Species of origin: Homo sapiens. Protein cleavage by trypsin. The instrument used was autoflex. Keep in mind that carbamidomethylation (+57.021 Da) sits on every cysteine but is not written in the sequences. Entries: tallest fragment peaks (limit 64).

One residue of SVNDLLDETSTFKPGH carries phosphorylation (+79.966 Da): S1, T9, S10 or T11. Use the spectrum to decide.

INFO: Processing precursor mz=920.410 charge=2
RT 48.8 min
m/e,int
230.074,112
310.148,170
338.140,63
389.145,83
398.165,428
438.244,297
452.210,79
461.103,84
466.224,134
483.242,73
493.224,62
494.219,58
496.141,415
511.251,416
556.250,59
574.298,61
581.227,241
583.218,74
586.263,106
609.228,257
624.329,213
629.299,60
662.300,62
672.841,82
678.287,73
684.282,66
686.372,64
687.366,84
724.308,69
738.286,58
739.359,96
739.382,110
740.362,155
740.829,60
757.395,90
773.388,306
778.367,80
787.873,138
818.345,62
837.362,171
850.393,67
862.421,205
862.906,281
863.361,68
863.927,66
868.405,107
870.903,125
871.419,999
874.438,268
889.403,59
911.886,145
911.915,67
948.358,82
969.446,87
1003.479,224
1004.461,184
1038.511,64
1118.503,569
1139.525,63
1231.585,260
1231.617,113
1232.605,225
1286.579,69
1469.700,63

The modification lies on S1, hence S[Phospho]VNDLLDETSTFKPGH. Supporting ion data: b4 at 496.141, y8 at 874.438 and y10 at 1118.503. Fit: S1, not T9. The fragment evidence, b4 at 496.141, y7 at 773.388 and y10 at 1118.503, agrees with S1 but not with S10. With the modification on S1 there is a fit to b4 at 496.141, y7 at 773.388 and y10 at 1118.503; with it on T11 there is not.

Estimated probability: 99%
Ions assigned: 310.148 is y3, 438.244 is y4, 773.388 is y7, 874.438 is y8, 1003.479 is y9, 1118.503 is y10, 1231.585 is y11, 672.841 is y12++, 496.141 is b4, 609.228 is b5, 778.367 is y14-H2O++, 398.165 is b4-H3PO4, 511.251 is b5-H3PO4, 624.329 is b6-H3PO4, 739.359 is b7-H3PO4, 868.405 is b8-H3PO4, 948.358 is b8-H2O, 969.446 is b9-H3PO4, 581.227 is a5, 871.419 is prec-H3PO4++, 911.886 is prec-NH3++, 230.074 is internal ND